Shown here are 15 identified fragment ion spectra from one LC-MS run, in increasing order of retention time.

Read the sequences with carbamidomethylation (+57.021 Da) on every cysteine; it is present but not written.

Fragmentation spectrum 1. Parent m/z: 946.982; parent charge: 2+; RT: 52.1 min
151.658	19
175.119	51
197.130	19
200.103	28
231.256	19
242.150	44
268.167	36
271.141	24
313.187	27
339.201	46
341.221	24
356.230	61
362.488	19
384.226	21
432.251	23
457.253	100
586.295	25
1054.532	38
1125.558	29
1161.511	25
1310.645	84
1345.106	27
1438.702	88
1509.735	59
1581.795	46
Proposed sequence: AGLAAAGAGGAAGGPEKEPANR
Match confidence: very likely, 90%
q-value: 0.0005; Organism: Chlamydomonas reinhardtii
Peaks accounted for: 175.119 y1; 200.103 AAG internal; 242.150 b3; 271.141 AAAG internal; 313.187 b4; 356.230 a5; 384.226 b5; 457.253 y4; 586.295 y5; 1054.532 y10; 1125.558 y11; 1310.645 y14; 1438.702 y16; 1509.735 y17

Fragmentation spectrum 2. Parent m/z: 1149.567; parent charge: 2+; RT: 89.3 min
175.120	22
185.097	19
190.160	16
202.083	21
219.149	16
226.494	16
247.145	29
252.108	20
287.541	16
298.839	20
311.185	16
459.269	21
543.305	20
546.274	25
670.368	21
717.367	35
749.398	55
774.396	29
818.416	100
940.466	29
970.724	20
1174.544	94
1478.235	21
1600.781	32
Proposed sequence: FVSNLHNQAIPSGDTPGPGAYR
Match confidence: very likely, 90%
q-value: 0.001; Organism: Chlamydomonas reinhardtii
Peaks accounted for: 175.120 y1; 202.083 SN internal; 219.149 a2; 247.145 b2; 252.108 HN internal; 546.274 y5-17; 717.367 y7; 818.416 y8; 940.466 b8; 1174.544 y12; 1600.781 y16

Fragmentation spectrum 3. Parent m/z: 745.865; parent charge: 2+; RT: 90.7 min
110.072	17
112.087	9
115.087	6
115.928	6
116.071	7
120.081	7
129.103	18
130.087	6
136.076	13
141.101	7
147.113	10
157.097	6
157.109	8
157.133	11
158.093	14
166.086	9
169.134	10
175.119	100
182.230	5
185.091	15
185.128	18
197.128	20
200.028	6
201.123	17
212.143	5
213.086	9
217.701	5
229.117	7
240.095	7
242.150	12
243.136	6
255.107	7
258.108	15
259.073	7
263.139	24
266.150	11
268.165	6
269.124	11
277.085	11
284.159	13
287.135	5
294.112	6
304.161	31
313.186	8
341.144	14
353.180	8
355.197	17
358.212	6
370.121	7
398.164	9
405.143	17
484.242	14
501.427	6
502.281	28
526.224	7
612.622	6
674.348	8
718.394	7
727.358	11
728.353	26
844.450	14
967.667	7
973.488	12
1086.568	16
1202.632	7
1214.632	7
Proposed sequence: M[Oxidation]EQLEVALQEER
Match confidence: near certain, 99%
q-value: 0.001; Organism: Chlamydomonas reinhardtii
Peaks accounted for: 112.087 imm(R-17); 157.109 y1-18; 158.093 y1-17; 175.119 y1; 213.086 b2-64; 259.073 b2-18; 277.085 b2; 287.135 y2-17; 304.161 y2; 313.186 ALQ internal; 341.144 b3-64; 405.143 b3; 674.348 y5; 728.353 y6-17; 844.450 y7; 973.488 y8; 1086.568 y9; 1214.632 y10

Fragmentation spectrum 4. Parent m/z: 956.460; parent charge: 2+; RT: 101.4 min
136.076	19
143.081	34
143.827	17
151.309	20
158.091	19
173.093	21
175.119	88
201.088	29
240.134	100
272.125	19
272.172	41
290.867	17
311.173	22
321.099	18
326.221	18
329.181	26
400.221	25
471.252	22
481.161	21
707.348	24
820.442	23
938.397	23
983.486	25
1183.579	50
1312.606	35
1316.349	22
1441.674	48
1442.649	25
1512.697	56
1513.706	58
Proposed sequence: AAEKAEEAEYLSAWSTR
Match confidence: near certain, 99%
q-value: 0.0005; Organism: Chlamydomonas reinhardtii
Peaks accounted for: 136.076 imm(Y); 143.081 b2; 158.091 y1-17; 173.093 AE-28 internal; 175.119 y1; 201.088 AE internal; 272.125 b3; 311.173 AEK-18 internal; 329.181 AEK internal; 400.221 b4; 471.252 b5; 707.348 y6; 820.442 y7; 983.486 y8; 1183.579 y10; 1312.606 y11; 1441.674 y12; 1512.697 y13; 1513.706 y13 isotope

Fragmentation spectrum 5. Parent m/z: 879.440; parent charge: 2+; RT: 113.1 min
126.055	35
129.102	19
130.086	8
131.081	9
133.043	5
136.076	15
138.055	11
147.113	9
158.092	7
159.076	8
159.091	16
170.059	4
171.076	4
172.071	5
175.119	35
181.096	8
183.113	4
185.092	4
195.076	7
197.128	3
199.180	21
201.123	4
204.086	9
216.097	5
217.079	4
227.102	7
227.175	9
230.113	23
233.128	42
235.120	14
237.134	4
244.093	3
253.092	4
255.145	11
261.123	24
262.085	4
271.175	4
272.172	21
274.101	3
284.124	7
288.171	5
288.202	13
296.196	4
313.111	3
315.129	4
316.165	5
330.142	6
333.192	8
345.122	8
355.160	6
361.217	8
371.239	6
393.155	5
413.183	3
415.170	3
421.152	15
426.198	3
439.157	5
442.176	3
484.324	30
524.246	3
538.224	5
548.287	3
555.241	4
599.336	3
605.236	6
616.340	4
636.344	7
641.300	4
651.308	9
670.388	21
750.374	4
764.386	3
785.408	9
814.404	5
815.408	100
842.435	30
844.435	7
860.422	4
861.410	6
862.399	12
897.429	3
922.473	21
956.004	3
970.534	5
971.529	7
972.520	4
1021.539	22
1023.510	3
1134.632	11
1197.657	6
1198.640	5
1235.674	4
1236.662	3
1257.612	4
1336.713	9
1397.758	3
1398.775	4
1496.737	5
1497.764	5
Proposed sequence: TQIGTPHYMGPEIWK
Match confidence: very likely, 90%
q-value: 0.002; Organism: Chlamydomonas reinhardtii
Peaks accounted for: 129.102 y1-18; 130.086 y1-17; 136.076 imm(Y); 147.113 y1; 159.091 imm(W); 230.113 b2; 316.165 y2-17; 333.192 y2; 842.435 y7-18; 860.422 y7; 1023.510 y8; 1257.612 y10

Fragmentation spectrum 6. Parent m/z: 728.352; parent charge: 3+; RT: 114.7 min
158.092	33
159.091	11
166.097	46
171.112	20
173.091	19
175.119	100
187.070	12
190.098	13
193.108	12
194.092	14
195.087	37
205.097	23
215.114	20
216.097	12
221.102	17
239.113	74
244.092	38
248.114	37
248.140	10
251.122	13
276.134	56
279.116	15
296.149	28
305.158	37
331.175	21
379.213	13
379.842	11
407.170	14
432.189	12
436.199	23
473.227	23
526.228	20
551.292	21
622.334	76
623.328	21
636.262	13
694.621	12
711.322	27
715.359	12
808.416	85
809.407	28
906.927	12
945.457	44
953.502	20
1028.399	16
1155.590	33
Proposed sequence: HTATDQSGETPLHWAATFGR
Match confidence: very likely, 90%
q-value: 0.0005; Organism: Chlamydomonas reinhardtii
Peaks accounted for: 158.092 y1-17; 159.091 imm(W); 173.091 TA internal; 175.119 y1; 187.070 GE internal; 205.097 FG internal; 215.114 y2-17; 216.097 QS internal; 221.102 b2-18; 239.113 b2; 244.092 DQ internal; 379.213 y3; 526.228 b5; 551.292 y5; 622.334 y6; 636.262 b6-18; 808.416 y7; 945.457 y8; 1155.590 y10

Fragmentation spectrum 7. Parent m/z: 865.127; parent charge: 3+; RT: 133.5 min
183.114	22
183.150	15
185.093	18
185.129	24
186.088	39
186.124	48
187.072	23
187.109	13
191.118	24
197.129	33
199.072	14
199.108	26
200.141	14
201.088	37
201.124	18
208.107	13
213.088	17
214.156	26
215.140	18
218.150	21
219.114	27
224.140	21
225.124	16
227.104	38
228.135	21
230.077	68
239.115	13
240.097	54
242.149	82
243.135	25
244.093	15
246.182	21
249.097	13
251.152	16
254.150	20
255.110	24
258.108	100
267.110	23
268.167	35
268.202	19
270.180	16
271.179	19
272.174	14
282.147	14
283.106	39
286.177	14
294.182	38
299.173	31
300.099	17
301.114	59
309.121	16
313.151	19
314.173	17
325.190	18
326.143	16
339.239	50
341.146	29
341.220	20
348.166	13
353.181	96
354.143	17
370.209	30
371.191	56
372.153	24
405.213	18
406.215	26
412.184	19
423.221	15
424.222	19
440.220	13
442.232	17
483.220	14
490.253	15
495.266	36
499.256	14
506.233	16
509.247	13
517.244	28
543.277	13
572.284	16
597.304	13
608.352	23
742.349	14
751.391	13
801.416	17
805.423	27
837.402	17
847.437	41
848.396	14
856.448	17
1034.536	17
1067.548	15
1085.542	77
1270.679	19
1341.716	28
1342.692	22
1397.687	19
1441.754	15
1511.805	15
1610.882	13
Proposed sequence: ADGGALEQLQVAVAGKPDQAALDEVK
Match confidence: very likely, 90%
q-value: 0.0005; Organism: Chlamydomonas reinhardtii
Peaks accounted for: 187.072 b2; 244.093 b3; 246.182 y2; 283.106 b4-18; 301.114 b4; 354.143 b5-18; 372.153 b5; 490.253 y4; 543.277 y10^2; 742.349 b8; 837.402 b9-18; 856.448 y8-17; 1067.548 y10-18; 1085.542 y10; 1270.679 y12; 1341.716 y13; 1511.805 y15; 1610.882 y16

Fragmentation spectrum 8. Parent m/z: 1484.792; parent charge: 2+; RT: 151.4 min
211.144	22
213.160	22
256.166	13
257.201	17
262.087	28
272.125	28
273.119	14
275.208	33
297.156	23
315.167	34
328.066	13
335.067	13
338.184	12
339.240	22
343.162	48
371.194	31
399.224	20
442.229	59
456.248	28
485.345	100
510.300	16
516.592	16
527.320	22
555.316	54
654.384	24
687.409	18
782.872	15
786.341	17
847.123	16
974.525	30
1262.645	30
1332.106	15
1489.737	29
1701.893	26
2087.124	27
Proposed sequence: VIADGVVIDSQGIVLDEASLTGESDPIKK
Match confidence: very likely, 90%
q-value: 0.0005; Organism: Chlamydomonas reinhardtii
Peaks accounted for: 211.144 PI internal; 213.160 b2; 256.166 GVV internal; 272.125 DGV internal; 273.119 SQG internal; 275.208 y2; 339.240 PIK internal; 343.162 ADGV internal; 371.194 DGVV internal; 399.224 b4; 456.248 b5; 485.345 y4; 527.320 a6; 555.316 b6; 654.384 b7; 687.409 y6; 974.525 y9; 1489.737 y14; 1701.893 y16

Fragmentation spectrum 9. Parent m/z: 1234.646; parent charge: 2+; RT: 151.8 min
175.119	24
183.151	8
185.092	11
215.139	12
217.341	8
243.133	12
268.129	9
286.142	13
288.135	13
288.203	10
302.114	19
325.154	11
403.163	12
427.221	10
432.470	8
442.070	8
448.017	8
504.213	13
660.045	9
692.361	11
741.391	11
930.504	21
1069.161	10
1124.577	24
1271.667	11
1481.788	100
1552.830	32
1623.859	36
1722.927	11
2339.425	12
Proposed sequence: LETTWDVAAPLFGHTAQAAAIER
Match confidence: very likely, 90%
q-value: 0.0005; Organism: Chlamydomonas reinhardtii
Peaks accounted for: 175.119 y1; 215.139 a2; 243.133 b2; 288.135 TW internal; 302.114 WD internal; 403.163 TWD internal; 427.221 b4-18; 504.213 TTWD internal; 741.391 y14^2; 930.504 y9; 1124.577 y11; 1271.667 y12; 1481.788 y14; 1552.830 y15; 1623.859 y16; 1722.927 y17

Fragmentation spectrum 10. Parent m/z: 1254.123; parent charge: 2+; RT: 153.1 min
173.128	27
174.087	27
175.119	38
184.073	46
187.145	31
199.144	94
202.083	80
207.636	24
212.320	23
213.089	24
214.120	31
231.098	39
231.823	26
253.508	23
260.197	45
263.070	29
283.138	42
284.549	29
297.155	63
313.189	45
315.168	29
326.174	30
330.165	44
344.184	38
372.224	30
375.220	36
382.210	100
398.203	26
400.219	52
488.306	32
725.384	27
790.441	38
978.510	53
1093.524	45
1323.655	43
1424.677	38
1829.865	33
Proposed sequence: VVNSITELYTFM[Oxidation]DTSNSTLDLK
Match confidence: very likely, 90%
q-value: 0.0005
Peaks accounted for: 199.144 b2; 260.197 y2; 297.155 NSI-18 internal; 313.189 b3; 315.168 NSI internal; 326.174 ITE-18 internal; 330.165 TLD internal; 344.184 ITE internal; 372.224 a4; 375.220 y3; 382.210 b4-18; 400.219 b4; 488.306 y4; 725.384 b7-18; 790.441 y7; 978.510 y9; 1093.524 y10

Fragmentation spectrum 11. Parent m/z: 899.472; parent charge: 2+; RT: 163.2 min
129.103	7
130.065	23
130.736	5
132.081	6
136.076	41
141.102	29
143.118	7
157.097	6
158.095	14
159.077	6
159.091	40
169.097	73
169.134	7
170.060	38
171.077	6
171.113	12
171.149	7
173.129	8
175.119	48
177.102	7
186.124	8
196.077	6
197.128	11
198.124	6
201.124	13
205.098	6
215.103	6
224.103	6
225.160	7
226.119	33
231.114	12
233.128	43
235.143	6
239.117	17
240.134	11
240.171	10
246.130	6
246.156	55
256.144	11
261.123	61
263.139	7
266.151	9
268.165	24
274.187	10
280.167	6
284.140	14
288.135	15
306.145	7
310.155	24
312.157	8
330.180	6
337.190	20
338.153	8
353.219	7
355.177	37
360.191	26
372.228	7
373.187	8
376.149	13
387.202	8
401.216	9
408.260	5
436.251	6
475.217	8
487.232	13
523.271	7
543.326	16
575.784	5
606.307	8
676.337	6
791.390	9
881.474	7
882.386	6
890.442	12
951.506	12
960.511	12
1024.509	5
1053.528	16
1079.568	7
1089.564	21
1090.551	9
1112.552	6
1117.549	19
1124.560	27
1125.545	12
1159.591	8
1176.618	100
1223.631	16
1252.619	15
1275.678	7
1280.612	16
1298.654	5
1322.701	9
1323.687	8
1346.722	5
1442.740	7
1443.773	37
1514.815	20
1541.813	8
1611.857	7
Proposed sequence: WPAPAVPQFNFPVATR
Match confidence: very likely, 90%
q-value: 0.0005; Organism: Chlamydomonas reinhardtii
Peaks accounted for: 158.095 y1-17; 159.091 imm(W); 175.119 y1; 240.134 APA internal; 256.144 a2; 266.151 PAP internal; 268.165 PAV internal; 284.140 b2; 330.180 y3-17; 337.190 PAPA internal; 355.177 b3; 373.187 PQF internal; 487.232 PQFN internal; 523.271 b5; 543.326 y5; 951.506 y8; 1079.568 y9; 1090.551 b10-18; 1159.591 y10-17; 1176.618 y10; 1275.678 y11; 1346.722 y12; 1443.773 y13; 1514.815 y14; 1611.857 y15
Further peaks fit a co-eluting peptide: VDPYVVAYVTSLEDAR, 2+, precursor 898.96. Ions: 215.103 b2; 246.156 y2; 312.157 b3; 475.217 b4; 791.390 y7; 1053.528 y9; 1124.560 y10; 1223.631 y11; 1322.701 y12

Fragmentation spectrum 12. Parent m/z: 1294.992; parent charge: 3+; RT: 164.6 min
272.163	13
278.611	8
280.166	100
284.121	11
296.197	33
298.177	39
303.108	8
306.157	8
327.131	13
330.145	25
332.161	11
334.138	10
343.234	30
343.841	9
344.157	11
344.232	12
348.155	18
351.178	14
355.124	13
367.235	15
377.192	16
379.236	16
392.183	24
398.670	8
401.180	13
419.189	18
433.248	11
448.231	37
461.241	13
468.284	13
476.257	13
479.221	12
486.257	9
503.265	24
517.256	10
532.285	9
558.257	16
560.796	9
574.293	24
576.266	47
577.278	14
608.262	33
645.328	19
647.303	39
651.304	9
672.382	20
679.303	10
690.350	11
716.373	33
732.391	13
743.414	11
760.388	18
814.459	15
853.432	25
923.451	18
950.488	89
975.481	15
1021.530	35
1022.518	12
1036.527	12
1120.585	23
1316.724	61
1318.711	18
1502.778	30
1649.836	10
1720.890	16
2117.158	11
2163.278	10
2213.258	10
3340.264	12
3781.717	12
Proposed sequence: APYSLDLYITNQEEEPVTVAFGEPVVAPHAAACPVK
Match confidence: near certain, 99%
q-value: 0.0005; Organism: Chlamydomonas reinhardtii
Peaks accounted for: 280.166 PVT-18 internal; 296.197 PVV internal; 298.177 PVT internal; 306.157 APH internal; 330.145 PYS-18 internal; 332.161 b3; 334.138 FGE internal; 343.234 y3; 344.157 TNQ internal; 348.155 PYS internal; 351.178 HAAA internal; 367.235 PVVA internal; 377.192 APHA internal; 392.183 DLY internal; 401.180 b4-18; 419.189 b4; 448.231 PHAAA internal; 461.241 PYSL internal; 468.284 PVTVA internal; 503.265 y4; 532.285 b5; 560.796 y11^2; 574.293 y5; 576.266 PYSLD internal; 608.262 PHAAAC internal; 645.328 y6; 647.303 b6; 716.373 y7; 732.391 a7; 760.388 b7; 853.432 y8; 923.451 b8; 950.488 y9; 1021.530 y10; 1036.527 b9; 1120.585 y11; 1316.724 y13; 1502.778 y15; 1649.836 y16; 1720.890 y17; 2117.158 y21

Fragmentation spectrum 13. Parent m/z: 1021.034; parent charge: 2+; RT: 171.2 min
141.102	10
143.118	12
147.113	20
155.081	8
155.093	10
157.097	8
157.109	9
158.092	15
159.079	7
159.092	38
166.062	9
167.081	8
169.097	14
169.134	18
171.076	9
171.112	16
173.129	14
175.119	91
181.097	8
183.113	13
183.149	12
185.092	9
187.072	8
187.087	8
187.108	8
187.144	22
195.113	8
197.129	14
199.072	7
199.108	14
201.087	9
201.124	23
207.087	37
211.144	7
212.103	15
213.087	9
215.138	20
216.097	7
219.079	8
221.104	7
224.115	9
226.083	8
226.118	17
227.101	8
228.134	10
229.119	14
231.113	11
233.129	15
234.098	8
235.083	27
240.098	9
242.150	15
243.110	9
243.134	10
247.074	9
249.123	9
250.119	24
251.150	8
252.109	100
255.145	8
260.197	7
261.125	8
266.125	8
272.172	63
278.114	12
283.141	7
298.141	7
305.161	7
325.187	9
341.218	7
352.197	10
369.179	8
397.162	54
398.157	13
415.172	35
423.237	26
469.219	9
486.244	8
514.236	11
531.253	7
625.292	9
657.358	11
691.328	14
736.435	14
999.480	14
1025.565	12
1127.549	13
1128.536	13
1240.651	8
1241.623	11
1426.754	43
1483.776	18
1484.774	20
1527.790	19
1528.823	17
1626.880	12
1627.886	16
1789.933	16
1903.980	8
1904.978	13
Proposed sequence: HNYVTPTSYLELISTFR
Match confidence: near certain, 99%
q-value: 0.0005; Organism: Chlamydomonas reinhardtii
Peaks accounted for: 157.109 y1-18; 158.092 y1-17; 175.119 y1; 224.115 a2; 234.098 b2-18; 235.083 b2-17; 252.109 b2; 305.161 y2-17; 397.162 b3-18; 415.172 b3; 423.237 y3; 486.244 a4; 514.236 b4; 691.328 PTSYLE internal; 736.435 y6; 1426.754 y12; 1527.790 y13; 1626.880 y14; 1627.886 y14 isotope; 1789.933 y15; 1903.980 y16; 1904.978 y16 isotope

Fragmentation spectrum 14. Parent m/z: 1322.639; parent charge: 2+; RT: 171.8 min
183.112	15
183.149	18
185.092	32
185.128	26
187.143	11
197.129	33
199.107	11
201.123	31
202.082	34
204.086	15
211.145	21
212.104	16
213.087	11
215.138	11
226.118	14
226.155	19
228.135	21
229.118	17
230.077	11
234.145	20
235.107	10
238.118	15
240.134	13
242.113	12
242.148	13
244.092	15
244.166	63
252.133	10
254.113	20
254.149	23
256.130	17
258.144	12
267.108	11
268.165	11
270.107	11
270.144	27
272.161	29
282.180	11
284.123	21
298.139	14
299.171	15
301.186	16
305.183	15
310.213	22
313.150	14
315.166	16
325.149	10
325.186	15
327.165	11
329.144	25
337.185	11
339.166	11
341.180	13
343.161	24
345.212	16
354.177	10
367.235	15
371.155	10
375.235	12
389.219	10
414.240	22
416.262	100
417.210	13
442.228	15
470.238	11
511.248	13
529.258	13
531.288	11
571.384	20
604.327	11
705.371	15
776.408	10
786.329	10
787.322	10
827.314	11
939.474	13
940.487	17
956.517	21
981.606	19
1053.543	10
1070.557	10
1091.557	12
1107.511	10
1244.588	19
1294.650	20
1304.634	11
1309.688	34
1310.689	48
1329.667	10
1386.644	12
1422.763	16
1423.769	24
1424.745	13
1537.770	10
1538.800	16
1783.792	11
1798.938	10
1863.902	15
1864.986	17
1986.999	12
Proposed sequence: AISLSFLESYFAAHADESATDLASK
Match confidence: very likely, 90%
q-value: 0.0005; Organism: Chlamydomonas reinhardtii
Peaks accounted for: 185.128 b2; 234.145 y2; 244.166 a3; 254.149 b3-18; 272.161 b3; 305.183 y3; 367.235 b4-18; 705.371 y7; 1107.511 y11; 1244.588 y12; 1329.667 b12; 1386.644 y14; 1537.770 b14; 1783.792 y17

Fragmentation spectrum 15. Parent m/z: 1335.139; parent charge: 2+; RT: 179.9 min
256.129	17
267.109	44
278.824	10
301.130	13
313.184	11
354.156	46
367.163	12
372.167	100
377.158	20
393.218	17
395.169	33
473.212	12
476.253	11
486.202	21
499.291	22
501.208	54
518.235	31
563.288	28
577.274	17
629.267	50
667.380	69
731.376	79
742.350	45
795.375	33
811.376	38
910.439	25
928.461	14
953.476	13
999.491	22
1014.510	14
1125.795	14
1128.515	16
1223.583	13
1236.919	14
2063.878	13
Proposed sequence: AYHEQLSVAEITNAAFEPASM[Oxidation]M[Oxidation]VK
Match confidence: very likely, 90%
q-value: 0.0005
Peaks accounted for: 256.129 PAS internal; 267.109 HE internal; 301.130 YH internal; 354.156 b3-18; 372.167 b3; 377.158 HEQ-18 internal; 393.218 y3; 395.169 HEQ internal; 473.212 a4; 476.253 y4-64; 501.208 b4; 563.288 y5-64; 629.267 b5; 731.376 y7-64; 742.350 b6; 795.375 y7; 811.376 b7-18; 910.439 b8-18; 928.461 b8; 999.491 b9; 1128.515 b10

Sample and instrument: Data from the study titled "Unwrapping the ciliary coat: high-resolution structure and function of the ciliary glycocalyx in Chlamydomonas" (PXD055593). This sample is of Chlamydomonas reinhardtii origin. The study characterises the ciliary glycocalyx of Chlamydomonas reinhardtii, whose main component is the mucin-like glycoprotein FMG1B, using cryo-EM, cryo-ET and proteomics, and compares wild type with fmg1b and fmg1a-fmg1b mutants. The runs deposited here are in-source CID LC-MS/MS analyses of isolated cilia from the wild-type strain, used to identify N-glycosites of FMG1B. Recorded for this sample: strain: M32; genotype: wild type; material: isolated cilia. The proteins were cleaved with trypsin. Data were collected with HCD fragmentation on Q Exactive HF.